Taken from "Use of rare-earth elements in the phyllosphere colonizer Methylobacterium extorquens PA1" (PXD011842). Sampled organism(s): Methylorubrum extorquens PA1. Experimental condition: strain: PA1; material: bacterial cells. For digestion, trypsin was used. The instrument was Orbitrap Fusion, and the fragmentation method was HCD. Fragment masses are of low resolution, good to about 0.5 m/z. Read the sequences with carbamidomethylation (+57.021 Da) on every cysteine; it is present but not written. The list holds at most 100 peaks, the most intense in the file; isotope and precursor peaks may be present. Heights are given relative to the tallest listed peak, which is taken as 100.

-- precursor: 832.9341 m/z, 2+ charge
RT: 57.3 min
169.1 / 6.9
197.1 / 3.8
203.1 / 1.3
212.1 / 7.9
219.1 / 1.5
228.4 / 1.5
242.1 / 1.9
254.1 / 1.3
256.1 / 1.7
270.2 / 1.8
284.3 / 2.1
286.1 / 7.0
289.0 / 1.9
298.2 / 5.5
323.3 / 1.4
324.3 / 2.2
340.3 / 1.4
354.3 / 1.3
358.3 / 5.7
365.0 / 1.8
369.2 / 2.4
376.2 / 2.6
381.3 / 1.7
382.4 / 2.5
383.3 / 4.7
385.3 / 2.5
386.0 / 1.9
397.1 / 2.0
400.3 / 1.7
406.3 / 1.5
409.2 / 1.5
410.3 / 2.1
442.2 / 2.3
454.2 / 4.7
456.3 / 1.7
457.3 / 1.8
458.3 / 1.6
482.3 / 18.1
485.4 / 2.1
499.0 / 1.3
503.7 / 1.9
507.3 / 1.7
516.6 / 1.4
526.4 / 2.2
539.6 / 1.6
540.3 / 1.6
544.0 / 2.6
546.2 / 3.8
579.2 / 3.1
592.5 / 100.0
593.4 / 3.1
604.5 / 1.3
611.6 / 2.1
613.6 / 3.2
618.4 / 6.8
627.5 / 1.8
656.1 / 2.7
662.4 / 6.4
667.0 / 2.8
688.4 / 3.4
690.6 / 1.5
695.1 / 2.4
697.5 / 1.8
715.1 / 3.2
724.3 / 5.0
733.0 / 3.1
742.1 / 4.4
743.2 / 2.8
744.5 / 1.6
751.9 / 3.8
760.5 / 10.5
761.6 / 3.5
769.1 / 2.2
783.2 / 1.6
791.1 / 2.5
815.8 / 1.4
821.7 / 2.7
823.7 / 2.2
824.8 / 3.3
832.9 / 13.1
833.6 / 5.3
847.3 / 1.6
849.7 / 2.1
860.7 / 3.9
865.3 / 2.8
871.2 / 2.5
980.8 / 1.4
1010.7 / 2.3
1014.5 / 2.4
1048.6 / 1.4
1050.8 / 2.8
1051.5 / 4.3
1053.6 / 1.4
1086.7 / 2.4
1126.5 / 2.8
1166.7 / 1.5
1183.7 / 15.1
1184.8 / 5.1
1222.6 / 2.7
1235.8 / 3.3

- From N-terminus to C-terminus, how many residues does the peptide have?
  17 residues in total.

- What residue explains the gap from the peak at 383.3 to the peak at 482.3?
  That is a gap of 99.0, so it matches valine (V) (residue mass 99.1).

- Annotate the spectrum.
  - 662.4: y7
- 1086.7: y11
- 1183.7: y12
- 592.5: y12++
- 383.3: b4
- 482.3: b5
- 1184.8: y12 iso1

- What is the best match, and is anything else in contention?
  LGDPVPPEVVASASNGR
Assignment confidence: 99%